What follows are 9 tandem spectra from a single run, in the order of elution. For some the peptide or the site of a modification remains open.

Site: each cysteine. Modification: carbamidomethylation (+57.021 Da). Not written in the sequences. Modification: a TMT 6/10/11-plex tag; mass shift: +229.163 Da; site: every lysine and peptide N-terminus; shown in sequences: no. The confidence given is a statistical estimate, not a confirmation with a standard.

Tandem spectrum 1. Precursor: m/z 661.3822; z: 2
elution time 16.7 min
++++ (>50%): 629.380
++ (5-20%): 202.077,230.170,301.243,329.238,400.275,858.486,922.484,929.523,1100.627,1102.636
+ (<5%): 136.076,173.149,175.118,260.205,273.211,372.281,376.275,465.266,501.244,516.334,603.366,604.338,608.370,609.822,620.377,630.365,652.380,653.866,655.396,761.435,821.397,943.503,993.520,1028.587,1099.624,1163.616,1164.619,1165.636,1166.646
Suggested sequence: VAPGTSGM[+15.9949]K [65%]; alternatively anything else [35%]
Assigned peaks:
y1 376.28
y7 922.48
y8 993.52
b1 329.24
b2 400.28
b5 655.40
y3-CH4SO 516.33
y4-CH4SO 603.37
y6-CH4SO 761.44
y7-CH4SO 858.49
y8-CH4SO 929.52
a1 301.24
a2 372.28
precursor-CH4SO++ 629.38
precursor-H2O++ 652.38
cleaved tag 230.17

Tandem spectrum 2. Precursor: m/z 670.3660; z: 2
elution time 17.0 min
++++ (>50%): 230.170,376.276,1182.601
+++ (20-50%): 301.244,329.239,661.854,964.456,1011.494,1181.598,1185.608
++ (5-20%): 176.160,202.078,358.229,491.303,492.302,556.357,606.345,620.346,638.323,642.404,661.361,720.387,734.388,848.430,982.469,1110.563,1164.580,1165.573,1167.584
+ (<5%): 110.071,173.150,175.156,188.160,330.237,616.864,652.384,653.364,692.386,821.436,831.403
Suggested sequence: VYNNEDK [90%]
Modified residues: only the fixed ones
Molecular formula: C53[13C]8H96N12[15N]2O19
Cleavages seen: 6 of 6
Assigned peaks:
y1 376.28
y2 491.30
y3 620.35
y4 734.39
y5 848.43
y6 1011.49
b1 329.24
b2 492.30
b3 606.35
b4 720.39
b6 964.46
a1 301.24
precursor-H2O++ 661.36
precursor-NH3++ 661.85
cleaved tag 230.17

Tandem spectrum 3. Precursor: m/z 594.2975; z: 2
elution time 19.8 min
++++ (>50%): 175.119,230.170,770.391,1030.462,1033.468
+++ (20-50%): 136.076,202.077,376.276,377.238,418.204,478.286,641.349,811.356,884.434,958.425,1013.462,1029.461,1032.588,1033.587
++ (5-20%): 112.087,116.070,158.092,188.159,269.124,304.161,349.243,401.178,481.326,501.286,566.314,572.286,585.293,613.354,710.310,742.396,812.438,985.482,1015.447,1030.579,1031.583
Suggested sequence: FTYENER [85%]; alternatively anything else [15%]
Modified residues: only the fixed ones
Molecular formula: C50[13C]4H79N12[15N]O17
Cleavages seen: 6 of 6
Assigned peaks:
y1 175.12
y2 304.16
y3 418.20
y5 710.31
y6 811.36
b1 377.24
b2 478.29
b3 641.35
b4 770.39
b5 884.43
y1-NH3 158.09
y3-NH3 401.18
a1 349.24
a3 613.35
a4 742.40
precursor-H2O++ 585.29
R-NH3 immonium 112.09
Y immonium 136.08
cleaved tag 230.17

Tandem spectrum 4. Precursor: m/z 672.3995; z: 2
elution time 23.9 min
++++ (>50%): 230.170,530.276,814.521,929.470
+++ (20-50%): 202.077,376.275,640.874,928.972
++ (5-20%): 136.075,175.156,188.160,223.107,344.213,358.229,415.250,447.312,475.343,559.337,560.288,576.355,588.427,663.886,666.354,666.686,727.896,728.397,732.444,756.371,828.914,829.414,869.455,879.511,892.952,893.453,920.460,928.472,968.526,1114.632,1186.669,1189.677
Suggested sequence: NADPELVK [90%]
Modified residues: only the fixed ones
Molecular formula: C54[13C]8H104N12[15N]2O18
Cleavages seen: 6 of 7
Assigned peaks:
y1 376.28
y2 475.34
y3 588.43
y5 814.52
b1 344.21
b2 415.25
b3 530.28
b5 756.37
b6 869.46
b7 968.53
precursor-NH3++ 663.89
cleaved tag 230.17

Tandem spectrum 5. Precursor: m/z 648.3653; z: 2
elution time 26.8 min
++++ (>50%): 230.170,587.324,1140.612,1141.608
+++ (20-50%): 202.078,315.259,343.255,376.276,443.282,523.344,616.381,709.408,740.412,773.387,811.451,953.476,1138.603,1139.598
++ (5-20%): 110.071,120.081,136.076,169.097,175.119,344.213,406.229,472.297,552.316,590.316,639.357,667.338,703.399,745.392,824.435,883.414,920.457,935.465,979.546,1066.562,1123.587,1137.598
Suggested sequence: IEDGEFK [75%]; alternatively anything else [25%]
Assigned peaks:
y1 376.28
y2 523.34
y4 709.41
y5 824.44
y6 953.48
b1 343.26
b2 472.30
b3 587.32
b5 773.39
b6 920.46
y6-H2O 935.47
a1 315.26
a5 745.39
precursor-H2O++ 639.36
F immonium 120.08
cleaved tag 230.17

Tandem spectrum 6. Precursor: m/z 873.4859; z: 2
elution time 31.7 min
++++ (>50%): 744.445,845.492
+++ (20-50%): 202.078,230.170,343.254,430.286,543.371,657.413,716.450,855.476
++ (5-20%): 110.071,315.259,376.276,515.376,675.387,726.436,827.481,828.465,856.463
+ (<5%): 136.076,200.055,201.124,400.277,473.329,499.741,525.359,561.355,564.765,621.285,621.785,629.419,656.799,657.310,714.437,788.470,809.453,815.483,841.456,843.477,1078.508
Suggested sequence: no peptide assigned

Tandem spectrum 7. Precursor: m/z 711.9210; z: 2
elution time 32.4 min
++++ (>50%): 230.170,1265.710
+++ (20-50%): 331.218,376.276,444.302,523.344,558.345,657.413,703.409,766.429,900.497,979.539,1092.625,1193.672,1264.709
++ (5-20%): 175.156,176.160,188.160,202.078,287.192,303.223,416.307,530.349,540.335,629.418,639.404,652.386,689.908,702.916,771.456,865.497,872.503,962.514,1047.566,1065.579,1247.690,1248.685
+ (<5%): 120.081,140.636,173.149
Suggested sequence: TINVNEFK [98%]
Modified residues: only the fixed ones
Molecular formula: C59[13C]8H109N13[15N]2O18
Cleavages seen: 7 of 7
Assigned peaks:
y1 376.28
y2 523.34
y3 652.39
y4 766.43
y5 865.50
y6 979.54
y7 1092.63
b1 331.22
b2 444.30
b3 558.35
b4 657.41
b5 771.46
b6 900.50
b7 1047.57
y6-NH3 962.51
b3-H2O 540.34
b4-H2O 639.40
a1 303.22
a2 416.31
a3 530.35
a4 629.42
a6 872.50
precursor-H2O++ 702.92
precursor-NH3++ 703.41
F immonium 120.08
cleaved tag 230.17

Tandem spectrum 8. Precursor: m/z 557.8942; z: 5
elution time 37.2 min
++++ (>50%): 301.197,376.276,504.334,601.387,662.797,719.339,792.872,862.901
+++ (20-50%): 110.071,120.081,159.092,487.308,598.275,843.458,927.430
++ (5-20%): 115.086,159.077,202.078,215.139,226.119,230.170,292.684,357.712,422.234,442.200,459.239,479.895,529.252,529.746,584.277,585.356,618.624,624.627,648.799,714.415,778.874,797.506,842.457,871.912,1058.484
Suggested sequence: NNAGGHYNHELFWTVLTPQK with an M+1 precursor [30%]; alternatively anything else [70%]
Assigned peaks:
y1 376.28
y2 504.33
y3 601.39
y3++ 301.20
b8++ 529.25
y2-NH3 487.31
y3-NH3++ 292.68
y5-H2O 797.51
b14-NH3++ 927.43
int. LT 215.14
int. PQ 226.12
H immonium 110.07
F immonium 120.08
W immonium 159.09
cleaved tag 230.17

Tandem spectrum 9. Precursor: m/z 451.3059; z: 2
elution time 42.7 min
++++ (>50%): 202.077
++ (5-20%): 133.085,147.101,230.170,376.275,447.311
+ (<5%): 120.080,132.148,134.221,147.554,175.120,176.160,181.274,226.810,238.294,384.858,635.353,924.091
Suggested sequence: no confident match

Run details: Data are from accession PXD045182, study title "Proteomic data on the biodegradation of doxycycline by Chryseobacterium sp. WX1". The sample material stems from Chryseobacterium sp. P567. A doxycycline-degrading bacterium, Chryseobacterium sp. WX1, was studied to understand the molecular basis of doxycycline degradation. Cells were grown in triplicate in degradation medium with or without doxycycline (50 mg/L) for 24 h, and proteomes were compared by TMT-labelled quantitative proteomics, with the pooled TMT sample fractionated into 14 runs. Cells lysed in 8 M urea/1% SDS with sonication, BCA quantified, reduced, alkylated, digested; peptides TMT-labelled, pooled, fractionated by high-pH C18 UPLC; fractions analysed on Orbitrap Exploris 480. The sample: strain: WX1; material: cells; time: 24 h; medium: doxycycline degradation medium. Proteolytic enzyme: trypsin. Fragmentation: HCD; instrument: Orbitrap Exploris 480.